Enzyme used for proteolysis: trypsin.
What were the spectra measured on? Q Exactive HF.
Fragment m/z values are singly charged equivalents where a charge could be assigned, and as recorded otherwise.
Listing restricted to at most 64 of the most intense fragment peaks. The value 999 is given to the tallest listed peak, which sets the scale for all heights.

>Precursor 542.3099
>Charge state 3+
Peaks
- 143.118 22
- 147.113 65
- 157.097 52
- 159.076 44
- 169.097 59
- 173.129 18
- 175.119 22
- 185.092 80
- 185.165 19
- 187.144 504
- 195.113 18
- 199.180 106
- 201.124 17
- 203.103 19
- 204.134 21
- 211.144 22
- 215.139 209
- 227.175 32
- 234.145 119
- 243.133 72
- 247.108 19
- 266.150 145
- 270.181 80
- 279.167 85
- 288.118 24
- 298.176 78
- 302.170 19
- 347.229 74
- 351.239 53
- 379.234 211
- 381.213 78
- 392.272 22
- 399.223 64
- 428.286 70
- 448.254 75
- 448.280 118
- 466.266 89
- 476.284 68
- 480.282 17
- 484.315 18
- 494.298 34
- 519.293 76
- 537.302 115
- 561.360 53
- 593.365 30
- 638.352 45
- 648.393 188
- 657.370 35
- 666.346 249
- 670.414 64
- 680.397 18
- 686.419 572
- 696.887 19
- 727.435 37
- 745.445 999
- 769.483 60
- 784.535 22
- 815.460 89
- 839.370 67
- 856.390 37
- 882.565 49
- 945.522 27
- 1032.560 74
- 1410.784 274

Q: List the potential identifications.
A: TLPPAISAEPSITLSK - 99%

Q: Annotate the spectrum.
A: 147.113 y1, 157.097 int PS-CO, 159.076 int SA, 169.097 int PA, 173.129 int IS-CO, 185.092 int PS, 187.144 a2, 195.113 int PP, 201.124 int IS, 211.144 int LP, 215.139 b2, 234.145 y2, 266.150 int PPA, 288.118 int SAE, 298.176 int PSI, 302.170 int SIT, 347.229 y3, 379.234 int LPPA, 399.223 int PSIT, 448.280 y4, 466.266 int PPAIS, 480.282 b5, 537.302 int PPAISA, 561.360 y5, 593.365 b6, 648.393 y6, 657.370 y13 2+, 680.397 b7, 696.887 y14-H2O 2+, 727.435 y7-H2O, 745.445 y7, 945.522 y9, 1032.560 y10, 1410.784 y14

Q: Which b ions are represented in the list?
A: b2, b5, b6 and b7.

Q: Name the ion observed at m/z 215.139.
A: For m/z 215.139, the assignment is b2: the first 2 residues (TL), charge 1+.